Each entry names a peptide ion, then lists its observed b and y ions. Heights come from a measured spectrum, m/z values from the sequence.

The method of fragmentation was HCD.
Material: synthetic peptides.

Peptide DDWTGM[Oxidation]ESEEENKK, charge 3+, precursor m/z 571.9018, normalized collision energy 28
147.1128	20	y1
231.0612	23	b2
417.1405	9	b3
570.2479	5	y9^2+
598.7586	67	y10^2+
647.3359	6	y5
649.2825	100	y11^2+
742.3221	63	y12^2+
799.8356	5	y13^2+
863.4105	7	y7
992.4531	6	y8

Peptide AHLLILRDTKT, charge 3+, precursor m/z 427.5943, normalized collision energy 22
120.0655	50	y1
209.1033	71	b2
248.1605	7	y2
322.1874	18	b3
349.2082	20	y3
466.7874	26	b8^2+
480.2979	18	y8^2+
517.3113	7	b9^2+
536.8398	100	y9^2+
581.3588	34	b10^2+

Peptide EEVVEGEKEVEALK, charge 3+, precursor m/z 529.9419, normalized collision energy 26
147.1128	5	y1
259.0925	6	b2
260.1969	2	y2
280.1761	1	y5^2+
331.2340	3	y3
358.1609	1	b3
408.7449	4	y7^2+
457.2293	1	b4
460.2766	4	y4
473.2662	1	y8^2+
501.7769	43	y9^2+
559.3450	3	y5
566.2982	93	y10^2+
615.8325	100	y11^2+
665.3666	55	y12^2+
688.3876	3	y6
816.4825	1	y7
900.4309	1	b8
1002.5466	1	y9
1131.5892	1	y10

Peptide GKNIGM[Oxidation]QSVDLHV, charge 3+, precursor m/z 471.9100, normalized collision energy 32
118.0863	6	y1
186.1237	39	b2
255.1452	100	y2
291.6659	3	y5^2+
300.1666	18	b3
309.1574	7	b6^2+
335.1819	1	y6^2+
368.2292	47	y3
413.2507	24	b4
416.7027	3	b8^2+
466.2369	4	b9^2+
470.2722	28	b5
472.7289	2	y8^2+
483.2562	60	y4
582.3246	42	y5
617.3076	12	b6
669.3566	40	y6
745.3661	4	b7
797.4152	10	y7
832.3982	2	b8
1001.4720	2	y9

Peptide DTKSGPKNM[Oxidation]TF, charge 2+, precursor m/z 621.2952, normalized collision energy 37
166.0863	93	y1
217.0819	43	b2
267.1339	82	y2
345.1768	23	b3
414.7141	17	b8^2+
432.2089	62	b4
488.2318	16	b9^2+
489.2303	49	b5
513.2579	42	y9^2+
528.2123	15	y4
538.7557	11	b10^2+
563.7817	14	y10^2+
586.2831	7	b6
656.3073	16	y5
714.3781	30	b7
753.3600	49	y6
810.3815	79	y7
828.4210	18	b8
897.4135	100	y8
975.4564	13	b9
1025.5084	15	y9

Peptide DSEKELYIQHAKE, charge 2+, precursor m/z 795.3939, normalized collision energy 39
148.0604	5	y1
203.0663	29	b2
276.1554	100	y2
332.1089	13	b3
347.1925	44	y3
460.2038	14	b4
484.2514	87	y4
501.2744	6	y8^2+
589.2464	75	b5
612.3100	17	y5
622.3013	3	b10^2+
629.8431	4	y10^2+
702.3304	32	b6
725.3940	22	y6
865.3938	23	b7
888.4574	27	y7
978.4778	10	b8
1001.5414	22	y8
1106.5364	5	b9
1130.5841	15	y9
1258.6790	4	y10

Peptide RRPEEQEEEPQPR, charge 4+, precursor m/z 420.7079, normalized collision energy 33
136.5895	3	y2^2+
157.1084	2	b2^2+
175.1190	42	y1
205.6348	1	b3^2+
249.1452	38	y4^2+
270.1561	7	b4^2+
272.1717	75	y2
313.2095	2	b2
334.6774	20	b5^2+
398.7067	48	b6^2+
400.2303	16	y3
463.2279	91	b7^2+
497.2831	100	y4
527.7493	92	b8^2+
539.3049	2	b4
592.2706	40	b9^2+
626.3256	7	y5
640.7969	5	b10^2+
668.3475	2	b5
755.3682	1	y6

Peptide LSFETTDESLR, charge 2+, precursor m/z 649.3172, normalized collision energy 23
175.1190	5	y1
201.1234	25	b2
288.2030	3	y2
348.1918	5	b3
375.2350	9	y3
475.7249	2	y8^2+
477.2344	26	b4
504.2776	8	y4
549.2591	78	y9^2+
578.2820	8	b5
592.7751	14	y10^2+
619.3046	23	y5
679.3297	3	b6
720.3522	48	y6
794.3567	4	b7
821.4000	100	y7
923.3993	2	b8
950.4425	58	y8
1010.4313	1	b9
1097.5110	46	y9
1184.5430	25	y10

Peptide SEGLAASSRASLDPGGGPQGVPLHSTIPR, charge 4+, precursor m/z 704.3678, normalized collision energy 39
175.1190	8	y1
217.0819	9	b2
272.1717	19	y2
274.1034	11	b3
355.7008	21	y6^2+
385.2558	4	y3
387.1874	2	b4
412.2429	3	y7^2+
434.5823	1	y12^3+
458.2245	1	b5
460.7693	20	y8^2+
486.3035	8	y4
509.2516	1	b11^2+
510.3035	1	y9^2+
523.9547	3	y16^3+
529.2617	1	b6
538.8142	1	y10^2+
573.3355	28	y5
602.8435	1	y11^2+
651.3699	6	y12^2+
679.8806	2	y13^2+
700.3442	1	b15^2+
708.3913	1	y14^2+
710.3944	18	y6
736.9020	1	y15^2+
785.4285	7	y16^2+
823.4785	7	y7
859.4268	7	b9
898.4321	3	b20^2+
920.5312	100	y8
930.4639	2	b10
1017.4960	3	b11
1019.5997	4	y9
1076.6211	13	y10
1204.6797	2	y11
1215.6040	1	b26^2+
1245.6069	9	b13
1301.7324	2	y12
1472.7969	2	y15
1569.8496	1	y16

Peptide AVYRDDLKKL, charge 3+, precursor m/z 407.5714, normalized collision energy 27
132.1019	4	y1
171.1128	11	b2
251.1916	20	y4^2+
260.1969	29	y2
308.7050	3	y5^2+
388.2918	13	y3
444.2691	3	y7^2+
501.3759	6	y4
525.8007	100	y8^2+
575.3350	26	y9^2+
605.3042	3	b5
720.3311	25	b6
731.4298	1	y6
833.4152	3	b7
961.5101	4	b8

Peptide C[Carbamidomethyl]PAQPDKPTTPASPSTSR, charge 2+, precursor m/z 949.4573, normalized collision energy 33
175.1190	2	y1
258.0907	13	b2
329.1278	63	b3
457.1864	77	b4
547.2834	16	y5
615.3279	8	y12^2+
634.3155	4	y6
669.2661	4	b6
721.3677	25	y14^2+
785.3970	7	y15^2+
797.3610	12	b7
802.4053	42	y8
820.9156	11	y16^2+
869.4420	13	y17^2+
903.4531	7	y9
1004.5007	3	y10
1096.5092	8	b10
1101.5535	100	y11
1229.6484	31	y12
1441.7281	72	y14
1569.7867	4	y15

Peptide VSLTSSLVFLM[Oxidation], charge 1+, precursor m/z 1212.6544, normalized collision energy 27
166.0532	29	y1
187.1077	2	b2
279.1373	47	y2
300.1918	10	b3
401.2395	16	b4
426.2057	62	y3
488.2715	29	b5
525.2741	46	y4
575.3035	19	b6
638.3582	32	y5
688.3876	100	b7
725.3902	13	y6
787.4560	75	b8
812.4222	6	y7
913.4699	5	y8
934.5244	50	b9
1026.5540	2	y9
1047.6085	25	b10